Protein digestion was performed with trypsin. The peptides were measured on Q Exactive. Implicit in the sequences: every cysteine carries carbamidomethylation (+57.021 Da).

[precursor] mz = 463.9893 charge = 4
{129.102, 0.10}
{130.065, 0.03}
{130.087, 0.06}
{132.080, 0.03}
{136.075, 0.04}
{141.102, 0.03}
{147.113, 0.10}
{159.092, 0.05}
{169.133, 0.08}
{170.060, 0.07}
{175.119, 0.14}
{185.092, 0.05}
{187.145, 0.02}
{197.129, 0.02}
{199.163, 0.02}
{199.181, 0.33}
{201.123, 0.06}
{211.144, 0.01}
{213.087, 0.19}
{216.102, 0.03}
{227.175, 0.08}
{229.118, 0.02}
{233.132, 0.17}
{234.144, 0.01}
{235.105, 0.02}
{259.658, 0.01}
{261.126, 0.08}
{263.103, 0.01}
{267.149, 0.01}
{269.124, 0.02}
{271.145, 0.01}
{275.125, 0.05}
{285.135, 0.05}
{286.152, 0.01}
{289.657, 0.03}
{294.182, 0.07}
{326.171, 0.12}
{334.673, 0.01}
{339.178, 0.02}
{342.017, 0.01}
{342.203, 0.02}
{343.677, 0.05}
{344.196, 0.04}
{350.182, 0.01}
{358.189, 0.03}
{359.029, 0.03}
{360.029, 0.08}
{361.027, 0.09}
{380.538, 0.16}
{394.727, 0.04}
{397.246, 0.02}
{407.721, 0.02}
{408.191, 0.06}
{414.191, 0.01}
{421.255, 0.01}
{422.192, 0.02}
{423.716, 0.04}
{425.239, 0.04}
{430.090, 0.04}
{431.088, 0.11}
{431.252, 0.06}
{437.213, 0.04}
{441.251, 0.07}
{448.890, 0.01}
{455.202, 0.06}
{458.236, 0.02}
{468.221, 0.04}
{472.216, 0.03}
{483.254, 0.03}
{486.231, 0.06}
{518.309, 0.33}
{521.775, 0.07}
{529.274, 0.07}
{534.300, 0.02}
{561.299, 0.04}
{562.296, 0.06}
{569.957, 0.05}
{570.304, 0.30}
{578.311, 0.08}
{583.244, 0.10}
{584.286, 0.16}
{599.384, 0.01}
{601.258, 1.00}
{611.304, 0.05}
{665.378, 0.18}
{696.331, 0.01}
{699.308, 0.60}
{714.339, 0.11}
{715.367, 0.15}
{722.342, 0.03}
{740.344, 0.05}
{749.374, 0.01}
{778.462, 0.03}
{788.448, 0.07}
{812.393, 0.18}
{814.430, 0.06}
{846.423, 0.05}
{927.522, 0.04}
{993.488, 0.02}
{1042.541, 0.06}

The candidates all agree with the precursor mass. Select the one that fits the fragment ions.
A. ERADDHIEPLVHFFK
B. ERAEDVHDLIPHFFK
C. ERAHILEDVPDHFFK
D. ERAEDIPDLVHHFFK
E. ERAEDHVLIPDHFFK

Answer: D

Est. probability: 0.99
What each peak is: [(129.102, "y1-H2O"), (130.087, "y1-NH3"), (147.113, "y1"), (235.105, "b4-NH3(2+)"), (269.124, "b2-NH3"), (286.152, "b2"), (289.657, "y4(2+)"), (294.182, "y2"), (326.171, "int DIP"), (339.178, "b3-H2O"), (358.189, "y5(2+)"), (380.538, "y9(3+)"), (407.721, "y6(2+)"), (422.192, "int HHF"), (425.239, "int PDLV"), (441.251, "y3"), (455.202, "b8-NH3(2+)"), (458.236, "a4"), (468.221, "b4-H2O"), (472.216, "int RAED"), (486.231, "b4"), (521.775, "y8(2+)"), (561.299, "y9-H2O(2+)"), (562.296, "int PDLVH"), (570.304, "y9(2+)"), (578.311, "y4"), (583.244, "b5-H2O"), (601.258, "b5"), (696.331, "b6-H2O"), (714.339, "b6"), (715.367, "y5"), (814.430, "y6"), (927.522, "y7"), (1042.541, "y8")]
Probable co-eluting peptide: LLDFFDR (2+), giving y1 175.119, b2 227.175, b3 342.203, y3 437.213, y4 584.286, y5 699.308, y6 812.393